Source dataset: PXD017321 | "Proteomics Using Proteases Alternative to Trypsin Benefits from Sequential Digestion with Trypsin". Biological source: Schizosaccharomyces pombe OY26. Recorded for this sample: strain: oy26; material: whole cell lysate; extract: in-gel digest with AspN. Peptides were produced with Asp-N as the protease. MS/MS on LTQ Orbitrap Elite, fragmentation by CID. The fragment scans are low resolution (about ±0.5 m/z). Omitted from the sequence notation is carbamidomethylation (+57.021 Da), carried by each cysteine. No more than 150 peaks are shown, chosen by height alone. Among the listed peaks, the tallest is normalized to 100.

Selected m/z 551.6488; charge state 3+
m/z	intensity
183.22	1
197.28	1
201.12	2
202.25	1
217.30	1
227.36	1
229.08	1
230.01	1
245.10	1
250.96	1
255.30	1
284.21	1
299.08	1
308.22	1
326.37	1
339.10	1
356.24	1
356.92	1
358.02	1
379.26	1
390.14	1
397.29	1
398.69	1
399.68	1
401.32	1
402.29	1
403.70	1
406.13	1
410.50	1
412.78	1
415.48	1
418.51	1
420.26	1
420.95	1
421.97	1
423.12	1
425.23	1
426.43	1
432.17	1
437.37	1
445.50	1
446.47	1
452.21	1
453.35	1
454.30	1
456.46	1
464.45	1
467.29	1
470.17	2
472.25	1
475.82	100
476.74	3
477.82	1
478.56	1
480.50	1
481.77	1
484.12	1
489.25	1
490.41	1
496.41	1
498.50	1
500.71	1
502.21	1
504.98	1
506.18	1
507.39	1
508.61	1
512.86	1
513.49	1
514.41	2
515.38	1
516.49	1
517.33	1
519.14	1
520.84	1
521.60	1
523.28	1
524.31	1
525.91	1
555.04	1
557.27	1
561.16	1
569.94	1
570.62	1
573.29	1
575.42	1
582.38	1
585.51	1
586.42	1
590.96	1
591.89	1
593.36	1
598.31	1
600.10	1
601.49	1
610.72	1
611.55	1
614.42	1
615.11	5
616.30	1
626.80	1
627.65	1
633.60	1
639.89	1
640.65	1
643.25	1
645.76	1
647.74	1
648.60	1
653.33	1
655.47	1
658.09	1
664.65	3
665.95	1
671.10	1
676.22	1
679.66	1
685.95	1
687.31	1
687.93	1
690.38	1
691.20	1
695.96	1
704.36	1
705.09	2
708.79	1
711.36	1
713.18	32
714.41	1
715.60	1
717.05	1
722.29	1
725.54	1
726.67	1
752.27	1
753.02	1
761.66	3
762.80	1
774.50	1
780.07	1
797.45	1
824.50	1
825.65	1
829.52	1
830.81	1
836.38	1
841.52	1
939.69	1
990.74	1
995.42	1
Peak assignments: 615.11 y11^2 | 664.65 y12^2 | 713.18 y13^2 | 475.82 y13^3 | 761.66 b14^2
Match: DLPVGRSVDEALRLL, confident
PTMs: none | Error: -0.7 ppm | Explained intensity: 76% | Bonds covered: 4 of 14 | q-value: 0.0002 | Observed mass: 1651.925 Da